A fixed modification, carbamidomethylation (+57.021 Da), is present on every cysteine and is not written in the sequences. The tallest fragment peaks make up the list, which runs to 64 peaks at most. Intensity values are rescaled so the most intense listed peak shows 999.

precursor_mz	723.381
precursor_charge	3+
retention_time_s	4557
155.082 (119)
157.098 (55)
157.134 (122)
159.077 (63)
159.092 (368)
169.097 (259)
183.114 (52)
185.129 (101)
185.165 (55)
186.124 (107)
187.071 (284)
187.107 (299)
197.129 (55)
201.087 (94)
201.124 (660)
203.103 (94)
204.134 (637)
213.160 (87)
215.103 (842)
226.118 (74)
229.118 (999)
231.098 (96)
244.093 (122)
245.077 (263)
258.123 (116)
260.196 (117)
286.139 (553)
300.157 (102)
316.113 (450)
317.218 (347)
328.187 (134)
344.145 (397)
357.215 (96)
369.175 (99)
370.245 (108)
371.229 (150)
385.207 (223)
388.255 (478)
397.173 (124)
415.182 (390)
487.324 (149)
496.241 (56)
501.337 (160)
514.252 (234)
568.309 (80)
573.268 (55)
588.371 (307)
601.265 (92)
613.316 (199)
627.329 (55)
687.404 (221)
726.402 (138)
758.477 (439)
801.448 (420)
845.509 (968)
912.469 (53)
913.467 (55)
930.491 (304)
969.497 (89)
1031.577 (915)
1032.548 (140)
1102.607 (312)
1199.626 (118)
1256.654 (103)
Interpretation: VEVGEVIADGPATENGELALGK [0.90]
Modifications: none
Elemental formula: C93H154N24O35
Calculated monoisotopic mass: 2167.1008 Da
Share of listed intensity explained: 49%
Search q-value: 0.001
Labelled peaks:
y2 +GK	204.134
y3 +L	317.218
y4 +A	388.255
y5 +L	501.337
y7 +GE	687.404
y8 +N	801.448
y9 +E	930.491
y12 +PAT	1199.626
y13 +G	1256.654
b2 +VE	229.118
b3 +V	328.187
b4 +G	385.207
b5 +E	514.252
b6 +V	613.316
b7 +I	726.402
b9 +AD	912.469
b10 +G	969.497
y2-18	186.124
y2-17	187.107
y4-18	370.245
y4-17	371.229
y9-17	913.467
b5-18	496.241
a2	201.124
a4	357.215
int GPA	226.118
int ADG	244.093
int EVG	286.139
int IAD	300.157
int EVGE	415.182

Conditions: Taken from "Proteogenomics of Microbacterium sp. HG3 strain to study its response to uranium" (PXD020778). Origin (species): Microbacterium sp. Experimental condition: strain: HG3. Protease: trypsin. Data acquired on Q Exactive HF.